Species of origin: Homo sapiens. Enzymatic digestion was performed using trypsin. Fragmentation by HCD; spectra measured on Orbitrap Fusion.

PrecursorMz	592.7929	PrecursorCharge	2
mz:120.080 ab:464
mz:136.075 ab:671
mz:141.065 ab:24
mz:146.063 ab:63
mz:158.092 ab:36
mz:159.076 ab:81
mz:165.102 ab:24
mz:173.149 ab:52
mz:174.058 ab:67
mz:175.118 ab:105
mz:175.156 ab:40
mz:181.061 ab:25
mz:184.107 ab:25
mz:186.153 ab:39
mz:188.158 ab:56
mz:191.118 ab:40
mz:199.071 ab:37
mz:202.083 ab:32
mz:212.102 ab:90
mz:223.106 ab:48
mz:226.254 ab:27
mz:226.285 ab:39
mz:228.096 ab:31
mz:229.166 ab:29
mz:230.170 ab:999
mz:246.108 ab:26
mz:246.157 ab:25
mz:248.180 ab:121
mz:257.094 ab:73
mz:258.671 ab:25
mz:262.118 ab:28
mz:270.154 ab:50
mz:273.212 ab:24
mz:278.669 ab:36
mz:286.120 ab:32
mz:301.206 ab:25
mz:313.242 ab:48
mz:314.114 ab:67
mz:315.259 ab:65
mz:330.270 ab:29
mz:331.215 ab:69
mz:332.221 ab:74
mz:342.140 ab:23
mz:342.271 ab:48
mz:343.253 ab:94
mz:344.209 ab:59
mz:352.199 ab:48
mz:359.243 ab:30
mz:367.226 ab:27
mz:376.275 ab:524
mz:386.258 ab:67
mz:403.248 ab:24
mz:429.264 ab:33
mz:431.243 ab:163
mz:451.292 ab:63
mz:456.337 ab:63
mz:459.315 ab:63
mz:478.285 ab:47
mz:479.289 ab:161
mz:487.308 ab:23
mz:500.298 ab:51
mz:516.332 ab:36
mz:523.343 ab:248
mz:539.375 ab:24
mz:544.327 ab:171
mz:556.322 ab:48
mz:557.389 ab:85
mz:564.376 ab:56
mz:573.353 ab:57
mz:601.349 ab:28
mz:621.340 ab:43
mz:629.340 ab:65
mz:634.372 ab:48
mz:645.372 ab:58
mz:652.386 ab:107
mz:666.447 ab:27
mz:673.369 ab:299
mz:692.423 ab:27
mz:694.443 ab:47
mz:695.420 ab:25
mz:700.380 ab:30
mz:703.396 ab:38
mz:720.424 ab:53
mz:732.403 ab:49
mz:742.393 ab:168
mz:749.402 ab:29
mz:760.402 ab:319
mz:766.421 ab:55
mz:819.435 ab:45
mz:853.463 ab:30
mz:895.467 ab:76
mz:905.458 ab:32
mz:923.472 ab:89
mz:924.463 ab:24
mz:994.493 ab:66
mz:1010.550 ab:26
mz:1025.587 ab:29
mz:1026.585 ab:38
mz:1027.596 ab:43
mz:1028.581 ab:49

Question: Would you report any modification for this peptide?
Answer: Yes - acetylation on the N-terminus and a TMT 6/10/11-plex tag on K8.

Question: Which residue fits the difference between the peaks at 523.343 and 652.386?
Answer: The gap is 129.043, which matches glutamate (E), residue mass 129.043.

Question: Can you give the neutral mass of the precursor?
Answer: M = (m/z − 1.00728) × 2 = 1183.571 Da.

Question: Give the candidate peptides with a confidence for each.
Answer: (ac)-MTGSNEFK(tmt)
Confidence in the match: near certain
Next best: none found

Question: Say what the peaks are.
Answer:
- immonium F, 120.08
- a1, 146.06
- b1, 174.06
- int. TGS-H2O, 228.10
- whole tag, 230.17
- int. TGS, 246.11
- b2-H2O, 257.09
- b3-H2O, 314.11
- y1, 376.28
- y2, 523.34
- y3-H2O, 634.37
- y3, 652.39
- y4-NH3, 749.40
- y4, 766.42
- y5, 853.46
- y7-NH3, 994.49